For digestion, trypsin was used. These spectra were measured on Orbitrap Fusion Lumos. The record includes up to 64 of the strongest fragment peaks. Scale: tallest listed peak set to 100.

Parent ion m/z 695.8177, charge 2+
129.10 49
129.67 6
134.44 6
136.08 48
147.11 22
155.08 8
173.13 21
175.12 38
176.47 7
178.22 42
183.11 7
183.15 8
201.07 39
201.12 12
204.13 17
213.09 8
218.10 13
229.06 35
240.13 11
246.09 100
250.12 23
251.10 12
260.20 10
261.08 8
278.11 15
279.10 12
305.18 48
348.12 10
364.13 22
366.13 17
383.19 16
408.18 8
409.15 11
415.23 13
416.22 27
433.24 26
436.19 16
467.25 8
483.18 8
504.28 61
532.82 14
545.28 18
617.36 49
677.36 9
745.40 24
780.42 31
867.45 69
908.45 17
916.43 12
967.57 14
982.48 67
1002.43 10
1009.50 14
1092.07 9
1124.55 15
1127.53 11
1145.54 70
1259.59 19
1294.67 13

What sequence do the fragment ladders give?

In neutral form, the 2+ precursor at m/z 695.8177 has a mass of 1389.621 Da.

y series, reading in from the C-terminus, initial value water plus a proton (19.018):
y1 147.11: +128.09 = K
y2 204.13: +57.02 = G
y3 305.18: +101.05 = T
y4 433.24: +128.06 = Q
y5 504.28: +71.04 = A
y6 617.36: +113.08 = L/I
y7 780.42: +163.06 = Y
y8 867.45: +87.03 = S
y9 982.48: +115.03 = D
y10 1145.54: +163.06 = Y
y11 1259.59: +114.05 = N
Remainder from the last y ion to MH+: 131.04 = M

b series, N-terminal end first, starting from the mass of a proton (1.007):
b2 246.09: +245.08 = a gap, perhaps M + N
b3 409.15: +163.06 = Y

Spectrum assigned to MNYDSYLAQTGK (calc. 1389.623 Da). The ladders do not distinguish L from I.

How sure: 99%
Identified fragments: 147.11 y1; 204.13 y2; 305.18 y3; 433.24 y4; 504.28 y5; 617.36 y6; 780.42 y7; 867.45 y8; 982.48 y9; 1145.54 y10; 1259.59 y11; 246.09 b2; 409.15 b3; 129.10 y1-H2O; 415.23 y4-H2O; 416.22 y4-NH3; 1127.53 y10-H2O; 229.06 b2-NH3; 218.10 a2; 250.12 int(NY-CO); 251.10 int(SY); 278.11 int(NY); 279.10 int(YD); 348.12 int(YDS-H2O); 366.13 int(YDS); 136.08 immonium Y